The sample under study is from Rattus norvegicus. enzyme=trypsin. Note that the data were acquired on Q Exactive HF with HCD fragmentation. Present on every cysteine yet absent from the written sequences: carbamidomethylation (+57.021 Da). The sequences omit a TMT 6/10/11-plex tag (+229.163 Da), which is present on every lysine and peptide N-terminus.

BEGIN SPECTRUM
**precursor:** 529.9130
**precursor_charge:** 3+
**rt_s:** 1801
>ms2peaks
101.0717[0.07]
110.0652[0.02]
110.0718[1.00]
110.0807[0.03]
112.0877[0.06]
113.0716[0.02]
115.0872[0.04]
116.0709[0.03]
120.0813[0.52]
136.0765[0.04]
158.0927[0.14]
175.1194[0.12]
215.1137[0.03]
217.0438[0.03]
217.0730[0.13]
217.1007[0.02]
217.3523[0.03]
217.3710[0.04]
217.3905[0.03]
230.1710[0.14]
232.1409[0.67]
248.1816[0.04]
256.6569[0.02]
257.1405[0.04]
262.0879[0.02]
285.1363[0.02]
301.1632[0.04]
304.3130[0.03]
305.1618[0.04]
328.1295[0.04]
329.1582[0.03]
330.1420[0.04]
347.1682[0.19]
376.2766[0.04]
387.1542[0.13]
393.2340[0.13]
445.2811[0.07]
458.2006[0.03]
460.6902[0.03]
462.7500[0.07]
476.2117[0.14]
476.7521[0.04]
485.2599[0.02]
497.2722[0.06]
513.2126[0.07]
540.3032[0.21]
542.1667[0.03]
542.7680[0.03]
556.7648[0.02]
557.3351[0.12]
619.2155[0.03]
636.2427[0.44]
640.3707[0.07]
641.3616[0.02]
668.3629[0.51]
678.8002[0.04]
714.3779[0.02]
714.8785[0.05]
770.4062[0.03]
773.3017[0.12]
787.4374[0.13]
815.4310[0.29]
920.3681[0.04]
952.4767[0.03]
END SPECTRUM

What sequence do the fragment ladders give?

The precursor sits at m/z 529.9130 with charge 3+, so the neutral mass is 1586.717 Da.

The y-ion series, read from the C-terminus, with a start of 19.018 (water plus a proton):
y1 175.1194: +156.1016 = R
y2 232.1409: +57.0215 = G
y3 347.1682: +115.0273 = a gap consistent with D
y4 476.2117: +129.0435 = E
y5 636.2427: +160.0310 = C(+57.02)
y6 773.3017: +137.0590 = H
y7 920.3681: +147.0664 = F
From the final y ion to the whole peptide (MH+): 667.36 = a stretch of undetermined residues

b ions, from the N-terminus, starting at a proton (1.007):
b1 393.2340: +392.2267 = Y with the terminal +229.16
b2 540.3032: +147.0692 = F
b3 668.3629: +128.0597 = Q
b4 815.4310: +147.0681 = F

That gives YFQFHCE[115.0273 Da]GR; these steps do not settle the rest.

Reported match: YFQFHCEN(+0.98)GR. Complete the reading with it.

115.0273 Da is N(+0.98), whose residues add up to 115.027.
The whole peptide comes to 1586.714 Da, against 1586.717 measured.

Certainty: 0.99
Fragment matches: {"y_1 +R": 175.1194, "y_2 +G": 232.1409, "y_3 +N(+0.98)": 347.1682, "y_4 +E": 476.2117, "y_5 +C": 636.2427, "y_6 +H": 773.3017, "y_6(2+)": 387.1542, "y_7 +F": 920.3681, "y_7(2+)": 460.6902, "b_1 +Y": 393.2340, "b_2 +F": 540.3032, "b_3 +Q": 668.3629, "b_4 +F": 815.4310, "b_5(2+) +H": 476.7521, "b_6(2+) +C": 556.7648, "b_8(2+) +EN(+0.98)": 678.8002, "y_1-NH3": 158.0927, "y_2-NH3": 215.1137, "y_3-H2O": 329.1582, "y_3-NH3": 330.1420, "y_4-H2O": 458.2006, "y_5-NH3": 619.2155, "a_3": 640.3707, "a_4": 787.4374, "FH-CO internal": 257.1405, "FH internal": 285.1363, "HCEN(+0.98) internal": 542.1667, "Imm-Q": 101.0717, "Imm-H": 110.0718, "Imm-R-NH3": 112.0877, "Imm-F": 120.0813, "Imm-Y": 136.0765, "whole tag": 230.1710}